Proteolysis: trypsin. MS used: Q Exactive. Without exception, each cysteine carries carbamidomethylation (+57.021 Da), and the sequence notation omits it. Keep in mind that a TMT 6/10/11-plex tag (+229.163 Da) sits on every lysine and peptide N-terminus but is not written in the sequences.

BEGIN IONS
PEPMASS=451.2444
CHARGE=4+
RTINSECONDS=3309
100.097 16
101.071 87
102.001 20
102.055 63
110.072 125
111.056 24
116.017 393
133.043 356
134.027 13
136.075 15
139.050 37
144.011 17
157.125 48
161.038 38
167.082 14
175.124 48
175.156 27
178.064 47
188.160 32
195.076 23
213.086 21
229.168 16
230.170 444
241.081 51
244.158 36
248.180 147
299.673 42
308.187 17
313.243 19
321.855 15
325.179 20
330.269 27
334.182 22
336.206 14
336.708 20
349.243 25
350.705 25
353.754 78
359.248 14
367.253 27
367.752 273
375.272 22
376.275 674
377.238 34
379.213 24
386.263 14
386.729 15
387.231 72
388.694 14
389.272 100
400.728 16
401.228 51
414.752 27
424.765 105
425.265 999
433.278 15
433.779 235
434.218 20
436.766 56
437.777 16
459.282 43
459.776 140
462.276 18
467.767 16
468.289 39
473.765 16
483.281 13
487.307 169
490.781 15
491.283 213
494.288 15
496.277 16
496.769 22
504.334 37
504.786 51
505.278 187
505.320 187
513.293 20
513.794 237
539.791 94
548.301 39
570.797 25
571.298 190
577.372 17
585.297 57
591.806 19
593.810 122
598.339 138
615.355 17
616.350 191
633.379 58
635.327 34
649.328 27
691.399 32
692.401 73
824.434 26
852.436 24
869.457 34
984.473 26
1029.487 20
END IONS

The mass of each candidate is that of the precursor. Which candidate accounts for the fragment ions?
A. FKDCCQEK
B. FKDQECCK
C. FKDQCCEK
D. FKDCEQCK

A, that is, FKDCCQEK.

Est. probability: 0.99
Peak labels: 425.265 -> b3²⁺, 376.275 -> y1, 230.170 -> whole tag, 133.043 -> Imm-C(cam), 367.752 -> b2²⁺, 616.350 -> y3-NH3, 505.278 -> b4²⁺, 505.320 -> y2, 487.307 -> y2-H2O, 101.071 -> Imm-Q, 102.055 -> Imm-E, 633.379 -> y3, 585.297 -> b5²⁺, 244.158 -> y2-H2O²⁺, 377.238 -> b1, 649.328 -> b6²⁺, 349.243 -> a1, 496.769 -> b4-NH3²⁺, 308.187 -> y3-H2O²⁺, 496.277 -> b4-H2O²⁺, 388.694 -> y4-NH3²⁺, 359.248 -> y1-NH3